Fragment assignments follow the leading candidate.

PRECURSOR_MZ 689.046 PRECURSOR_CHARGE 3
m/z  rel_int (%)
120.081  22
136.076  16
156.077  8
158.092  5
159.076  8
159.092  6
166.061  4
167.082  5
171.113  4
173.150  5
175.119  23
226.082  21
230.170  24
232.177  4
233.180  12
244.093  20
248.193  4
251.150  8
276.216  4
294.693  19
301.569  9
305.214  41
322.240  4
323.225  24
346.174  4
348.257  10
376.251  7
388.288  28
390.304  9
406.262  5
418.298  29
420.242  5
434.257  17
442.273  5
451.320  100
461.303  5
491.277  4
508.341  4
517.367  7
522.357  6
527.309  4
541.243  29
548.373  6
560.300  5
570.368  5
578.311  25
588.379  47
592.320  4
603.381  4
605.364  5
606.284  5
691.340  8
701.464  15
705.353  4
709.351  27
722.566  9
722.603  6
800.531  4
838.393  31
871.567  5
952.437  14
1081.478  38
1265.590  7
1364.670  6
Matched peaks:
y1	451.320
y2	588.379
y2++	294.693
y3	701.464
y4	800.531
y5	871.567
b1	434.257
b2	491.277
b3	578.311
b4	709.351
b5	838.393
b6	952.437
b7	1081.478
b9	1265.590
b10	1364.670
y2-H2O	570.368
y8-H2O++	605.364
b3-H2O	560.300
b4-H2O	691.340
a1	406.262
internal AV	171.113
internal EN-H2O	226.082
internal EN	244.093
internal LH	251.150
tag ion	305.214
Call: [+304.2071]-EGSMENEIAVLHK[+304.2071], high
Modified residues: a TMTpro tag on the N-terminus and a TMTpro tag on K13 | Molecular formula: C77[13C]14H151N19[15N]4O28S | Monoisotopic mass: 2064.1171 Da | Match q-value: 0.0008 | Source protein: Calcium/calmodulin-dependent protein kinase type 1 (Camk1, Q63450) | Position in protein: 60-72 | Precursor neutral mass: 2064.116 Da | Stretches of unproven order: none

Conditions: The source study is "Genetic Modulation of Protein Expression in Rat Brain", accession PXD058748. The sample is from Rattus norvegicus. Recorded for this sample: material: whole brain. Proteins were subjected to digestion with trypsin. Instrument: Orbitrap Fusion, HCD.